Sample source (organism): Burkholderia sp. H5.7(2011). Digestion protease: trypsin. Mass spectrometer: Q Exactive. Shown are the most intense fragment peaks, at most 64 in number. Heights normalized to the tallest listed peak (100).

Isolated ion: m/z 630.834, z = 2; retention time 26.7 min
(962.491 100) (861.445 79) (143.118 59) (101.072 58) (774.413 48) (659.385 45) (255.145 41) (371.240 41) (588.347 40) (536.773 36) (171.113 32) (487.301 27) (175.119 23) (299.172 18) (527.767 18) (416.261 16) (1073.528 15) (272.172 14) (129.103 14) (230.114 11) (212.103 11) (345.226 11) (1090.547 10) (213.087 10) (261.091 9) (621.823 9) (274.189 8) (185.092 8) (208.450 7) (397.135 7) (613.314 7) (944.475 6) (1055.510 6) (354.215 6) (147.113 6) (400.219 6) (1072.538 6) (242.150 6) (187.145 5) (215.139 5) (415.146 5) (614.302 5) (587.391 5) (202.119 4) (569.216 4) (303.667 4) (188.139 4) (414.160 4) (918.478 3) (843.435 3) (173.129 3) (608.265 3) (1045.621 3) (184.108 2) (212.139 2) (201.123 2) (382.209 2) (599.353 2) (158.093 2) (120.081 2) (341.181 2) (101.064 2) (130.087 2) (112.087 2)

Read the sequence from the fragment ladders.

The 2+ precursor ion, m/z 630.834, has neutral mass 1259.653 Da.

y series, read from the C-terminus, beginning at water plus a proton (19.018):
y1 175.119: +156.101 = R
y2 274.189: +99.070 = V
y3 345.226: +71.037 = A
y4 416.261: +71.035 = A
y5 487.301: +71.040 = A
y6 588.347: +101.046 = T
y7 659.385: +71.038 = A
y8 774.413: +115.028 = D
y9 861.445: +87.032 = S
y10 962.491: +101.046 = T
y11 1090.547: +128.056 = Q
Delta (MH+ - last y): 170.11 = a gap that could be A + V, or G + L/I

Reading the b ions from the N-terminus, with a proton (1.007) as the start:
b2 171.113: +170.106 = a gap that could be A + V, or G + L/I
b3 299.172: +128.059 = Q
b4 400.219: +101.047 = T

So far the sequence reads [170.106]QTSDATAAAVR, with masses in place of the unread parts.

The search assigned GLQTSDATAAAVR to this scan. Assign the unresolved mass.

Gap 170.106 -> GL (170.106)
The peptide's calculated mass is 1259.647 Da.

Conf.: very strong
What each peak is:
175.119 y1
274.189 y2
345.226 y3
416.261 y4
487.301 y5
588.347 y6
659.385 y7
774.413 y8
861.445 y9
962.491 y10
1090.547 y11
171.113 b2
299.172 b3
400.219 b4
158.093 y1-NH3
843.435 y9-H2O
944.475 y10-H2O
1072.538 y11-H2O
1073.528 y11-NH3
536.773 y11-H2O²⁺
382.209 b4-H2O
143.118 a2
621.823 precursor-H2O²⁺
202.119 internal-QT-CO
212.103 internal-QT-H2O
230.114 internal-QT
242.150 internal-LQ
101.072 imm(Q)
112.087 imm(R-NH3)